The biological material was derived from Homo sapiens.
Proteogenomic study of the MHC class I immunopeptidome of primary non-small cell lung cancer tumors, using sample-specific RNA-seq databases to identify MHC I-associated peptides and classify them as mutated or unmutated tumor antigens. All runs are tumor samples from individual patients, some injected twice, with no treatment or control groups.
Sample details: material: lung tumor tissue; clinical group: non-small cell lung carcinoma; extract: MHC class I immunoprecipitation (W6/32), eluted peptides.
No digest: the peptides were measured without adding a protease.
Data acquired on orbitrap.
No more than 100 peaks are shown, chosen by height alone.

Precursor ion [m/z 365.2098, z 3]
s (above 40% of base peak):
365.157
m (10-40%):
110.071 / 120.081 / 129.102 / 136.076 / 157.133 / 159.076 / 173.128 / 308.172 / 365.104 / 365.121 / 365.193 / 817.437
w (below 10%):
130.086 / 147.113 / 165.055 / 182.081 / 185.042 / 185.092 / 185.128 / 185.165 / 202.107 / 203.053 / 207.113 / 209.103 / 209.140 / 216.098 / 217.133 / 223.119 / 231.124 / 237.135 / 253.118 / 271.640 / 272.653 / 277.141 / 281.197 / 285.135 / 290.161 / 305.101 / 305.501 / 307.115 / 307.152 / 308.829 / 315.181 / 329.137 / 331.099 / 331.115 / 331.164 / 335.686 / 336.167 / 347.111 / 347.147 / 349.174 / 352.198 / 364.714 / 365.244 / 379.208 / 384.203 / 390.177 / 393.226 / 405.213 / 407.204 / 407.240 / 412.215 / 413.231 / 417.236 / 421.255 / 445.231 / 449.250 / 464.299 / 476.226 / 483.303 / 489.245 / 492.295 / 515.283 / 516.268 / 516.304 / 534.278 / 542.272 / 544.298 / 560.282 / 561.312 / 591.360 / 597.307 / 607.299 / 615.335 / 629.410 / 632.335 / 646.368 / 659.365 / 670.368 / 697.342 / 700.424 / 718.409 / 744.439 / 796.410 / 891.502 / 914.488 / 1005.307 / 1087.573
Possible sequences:
1. LAIVHAVHAY (confidence 0.99)
PTMs: none
Elemental formula: C52H80N14O12
Calculated monoisotopic mass: 1092.6080 Da
Error: -0.4 ppm
Explained intensity: 23%
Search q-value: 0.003
Measured neutral mass: 1092.608 Da
Stretches of unproven order: L1-A2
Marked peaks: 110.07: immonium H, 136.08: immonium Y, 157.13: a2, 182.08: y1, 185.13: b2, 253.12: y2, 308.17: internal VHA, 349.17: y6++, 379.21: internal AVHA, 390.18: y3, 407.24: internal VHAV, 421.26: b8++, 445.23: internal HAVH, 489.25: y4, 560.28: y5, 697.34: y6, 796.41: y7